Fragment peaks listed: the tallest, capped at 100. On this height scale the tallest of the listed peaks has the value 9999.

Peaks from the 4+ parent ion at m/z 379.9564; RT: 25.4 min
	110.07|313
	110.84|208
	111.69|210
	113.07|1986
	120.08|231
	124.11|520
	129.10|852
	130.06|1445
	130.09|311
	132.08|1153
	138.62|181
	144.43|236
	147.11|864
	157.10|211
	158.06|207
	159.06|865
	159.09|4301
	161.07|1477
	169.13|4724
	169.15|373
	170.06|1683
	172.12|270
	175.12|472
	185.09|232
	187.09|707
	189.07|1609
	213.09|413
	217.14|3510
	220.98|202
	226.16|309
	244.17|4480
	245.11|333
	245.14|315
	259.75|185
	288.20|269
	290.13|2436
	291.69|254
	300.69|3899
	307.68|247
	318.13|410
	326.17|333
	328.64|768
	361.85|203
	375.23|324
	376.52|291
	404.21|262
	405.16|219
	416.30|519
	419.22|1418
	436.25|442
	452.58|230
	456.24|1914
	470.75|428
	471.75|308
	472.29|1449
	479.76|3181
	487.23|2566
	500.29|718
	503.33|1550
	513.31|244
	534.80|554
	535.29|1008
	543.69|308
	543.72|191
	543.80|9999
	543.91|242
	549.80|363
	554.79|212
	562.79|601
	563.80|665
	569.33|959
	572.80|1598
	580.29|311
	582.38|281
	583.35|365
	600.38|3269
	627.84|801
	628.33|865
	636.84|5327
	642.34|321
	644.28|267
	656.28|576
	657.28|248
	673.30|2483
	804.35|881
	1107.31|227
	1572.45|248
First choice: IMWSQRDPSLRK (99%)
Mods: none; Elemental formula: C66H109N21O18S; Calculated mass: 1515.7980 Da; Matched intensity: 49%; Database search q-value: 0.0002; Precursor neutral mass: 1515.796 Da; Order not fixed by the main ion series: I1-M2, Q5-D7, L10-R11
Peak assignments:
147.11  y(1)
416.30  y(3)
503.33  y(4)
600.38  y(5)
300.69  y(5)²⁺
500.29  y(8)²⁺
543.80  y(9)²⁺
636.84  y(10)²⁺
129.10  y(1)-H2O
130.09  y(1)-NH3
582.38  y(5)-H2O
583.35  y(5)-NH3
291.69  y(5)-H2O²⁺
534.80  y(9)-H2O²⁺
535.29  y(9)-NH3²⁺
627.84  y(10)-H2O²⁺
628.33  y(10)-NH3²⁺
217.14  a(2)
157.10  internal-PS-CO
185.09  internal-PS
213.09  internal-DP
290.13  internal-MW-CO
318.13  internal-MW
487.23  internal-SQRD
159.09  imm. W

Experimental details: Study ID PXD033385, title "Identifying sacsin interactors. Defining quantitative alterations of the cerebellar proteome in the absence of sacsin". Species in the dataset: Homo sapiens and Mus musculus. Conditions of this sample: strain: C57BL/6; material: cerebellum; genotype: wild type; extract: whole tissue lysate (8 M urea); method: Orbitrap Exploris 480. Proteins were cut into peptides with trypsin. Fragmentation by HCD.